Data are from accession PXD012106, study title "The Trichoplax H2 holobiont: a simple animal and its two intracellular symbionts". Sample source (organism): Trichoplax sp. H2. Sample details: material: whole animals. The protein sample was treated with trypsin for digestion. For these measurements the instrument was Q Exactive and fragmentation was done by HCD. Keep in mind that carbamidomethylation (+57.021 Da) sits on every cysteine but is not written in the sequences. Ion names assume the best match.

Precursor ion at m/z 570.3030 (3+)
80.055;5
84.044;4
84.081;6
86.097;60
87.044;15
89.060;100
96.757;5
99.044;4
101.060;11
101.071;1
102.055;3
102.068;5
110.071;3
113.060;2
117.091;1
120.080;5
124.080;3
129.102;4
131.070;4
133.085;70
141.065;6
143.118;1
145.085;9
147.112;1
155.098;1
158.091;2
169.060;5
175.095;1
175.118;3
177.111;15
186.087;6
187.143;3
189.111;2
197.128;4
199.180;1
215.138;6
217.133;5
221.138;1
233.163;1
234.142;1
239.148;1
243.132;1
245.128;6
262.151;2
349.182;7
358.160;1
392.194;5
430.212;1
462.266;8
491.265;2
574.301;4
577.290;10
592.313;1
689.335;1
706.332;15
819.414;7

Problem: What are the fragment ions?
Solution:
y1: 175.118
y2: 262.151
y3: 349.182
y3^2: 175.095
y4: 462.266
y5: 577.290
y6: 706.332
y7: 819.414
b2: 186.087
b4: 430.212
y2-NH3: 245.128
b2-NH3: 169.060
a2: 158.091
internal-IED: 358.160
internal-PFF: 392.194
internal-PFFV: 491.265
internal-PFFVT: 592.313
imm(E-H2O): 84.044
imm(L/I): 86.097
imm(E): 102.055
imm(F): 120.080

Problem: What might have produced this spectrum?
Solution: {"ANPFFVTIIEDLSSR": "very strong"}

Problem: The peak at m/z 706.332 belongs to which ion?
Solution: m/z 706.332 represents y6, namely the last 6 residues (EDLSSR), charge 1+.

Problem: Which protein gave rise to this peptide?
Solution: Mediator of RNA polymerase II transcription subunit 15 (MED15, B3S4L1, Trichoplax adhaerens), residues 702 to 716.

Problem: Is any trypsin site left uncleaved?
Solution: Missed cleavages: none.